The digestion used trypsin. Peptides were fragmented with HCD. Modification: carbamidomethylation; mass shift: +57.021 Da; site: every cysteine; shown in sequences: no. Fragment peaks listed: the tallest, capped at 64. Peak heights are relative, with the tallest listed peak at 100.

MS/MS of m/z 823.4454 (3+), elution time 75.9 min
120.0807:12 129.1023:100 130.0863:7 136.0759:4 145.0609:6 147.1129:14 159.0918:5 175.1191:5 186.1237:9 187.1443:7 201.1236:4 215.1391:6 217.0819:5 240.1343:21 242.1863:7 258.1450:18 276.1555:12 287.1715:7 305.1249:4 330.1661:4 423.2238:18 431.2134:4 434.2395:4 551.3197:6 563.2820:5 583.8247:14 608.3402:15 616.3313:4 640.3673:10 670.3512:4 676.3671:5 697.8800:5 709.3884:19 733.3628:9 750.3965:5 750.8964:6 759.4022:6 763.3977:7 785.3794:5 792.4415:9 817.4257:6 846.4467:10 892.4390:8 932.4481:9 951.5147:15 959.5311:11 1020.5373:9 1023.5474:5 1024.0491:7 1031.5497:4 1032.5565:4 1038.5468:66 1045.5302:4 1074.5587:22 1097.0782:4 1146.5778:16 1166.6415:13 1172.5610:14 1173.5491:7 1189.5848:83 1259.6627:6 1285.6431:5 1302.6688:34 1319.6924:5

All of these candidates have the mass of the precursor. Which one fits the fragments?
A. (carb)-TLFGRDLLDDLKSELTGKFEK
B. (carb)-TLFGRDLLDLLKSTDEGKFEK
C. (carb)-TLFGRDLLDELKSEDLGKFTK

Result: A, (carb)-TLFGRDLLDDLKSELTGKFEK. The matched b and y ions number 24 for A, 15 for B and 9 for C.

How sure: 0.90
Labelled peaks: 147.11 is y1, 276.16 is y2, 423.22 is y3, 551.32 is y4, 608.34 is y5, 709.39 is y6, 951.51 is y8, 1038.55 is y9, 1166.64 is y10, 583.82 is y10++, 640.37 is y11++, 697.88 is y12++, 1032.56 is y18++, 145.06 is b1, 258.15 is b2, 733.36 is b6, 846.45 is b7, 959.53 is b8, 1074.56 is b9, 1189.58 is b10, 1302.67 is b11, 759.40 is b13++, 1023.55 is b18++, 1097.08 is b19++, 129.10 is y1-H2O, 130.09 is y1-NH3, 1020.54 is y9-H2O, 240.13 is b2-H2O, 1172.56 is b10-NH3, 1285.64 is b11-NH3, 750.40 is b13-H2O++, 186.12 is internal-GK, 187.14 is internal-LT-CO, 215.14 is internal-LT, 217.08 is internal-SE, 242.19 is internal-LK, 287.17 is internal-TGK, 330.17 is internal-SEL, 431.21 is internal-SELT, 434.24 is internal-TGKF, 120.08 is F immonium, 750.90 is b13-H2O++ iso1, 1024.05 is b18++ iso1